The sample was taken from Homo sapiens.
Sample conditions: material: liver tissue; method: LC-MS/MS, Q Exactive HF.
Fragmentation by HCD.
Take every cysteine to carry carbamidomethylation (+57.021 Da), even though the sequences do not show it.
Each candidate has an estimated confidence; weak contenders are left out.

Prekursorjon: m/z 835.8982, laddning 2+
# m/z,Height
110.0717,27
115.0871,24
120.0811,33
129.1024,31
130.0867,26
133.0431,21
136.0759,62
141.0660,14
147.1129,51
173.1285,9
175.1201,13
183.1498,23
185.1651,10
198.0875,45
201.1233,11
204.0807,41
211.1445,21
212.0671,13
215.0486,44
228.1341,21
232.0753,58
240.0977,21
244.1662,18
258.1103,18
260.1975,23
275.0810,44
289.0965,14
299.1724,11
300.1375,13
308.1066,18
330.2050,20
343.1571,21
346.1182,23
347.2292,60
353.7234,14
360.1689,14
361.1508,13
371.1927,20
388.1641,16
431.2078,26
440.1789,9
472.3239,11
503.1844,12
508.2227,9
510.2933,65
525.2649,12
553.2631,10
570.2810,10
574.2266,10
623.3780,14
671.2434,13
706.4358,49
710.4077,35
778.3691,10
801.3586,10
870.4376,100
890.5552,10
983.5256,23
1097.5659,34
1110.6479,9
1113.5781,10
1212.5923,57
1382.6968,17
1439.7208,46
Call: ACGGLDNICSIYSLK
ID confidence: confident, 99%
Formula: C70H115N19O24S2 | Precursor error: +0.9 ppm | Matched intensity: 60% | Protein: Guanine nucleotide-binding protein G(I)/G(S)/G(T) subunit beta-2 (GNB2, P62879) | Location: 113-127 | Species: Homo sapiens | Measured neutral mass: 1669.782 Da | Order not fixed by the main ion series: A1-C2
Identified fragments: 870.4376 -> y7; 510.2933 -> y4; 136.0759 -> imm Y; 347.2292 -> y3; 232.0753 -> b2; 1212.5923 -> y10; 147.1129 -> y1; 1439.7208 -> y13; 275.0810 -> int(CGG); 204.0807 -> a2; 710.4077 -> y6; 1097.5659 -> y9; 129.1024 -> y1-H2O; 130.0867 -> y1-NH3; 260.1975 -> y2; 346.1182 -> b4; 983.5256 -> y8; 133.0431 -> imm C(cam); 228.1341 -> int(NI); 330.2050 -> y3-NH3; 1382.6968 -> y12; 388.1641 -> int(NIC); 289.0965 -> b3; 623.3780 -> y5; 671.2434 -> b7-NH3; 201.1233 -> int(SI); 801.3586 -> b8; 574.2266 -> b6; 173.1285 -> int(SI-CO)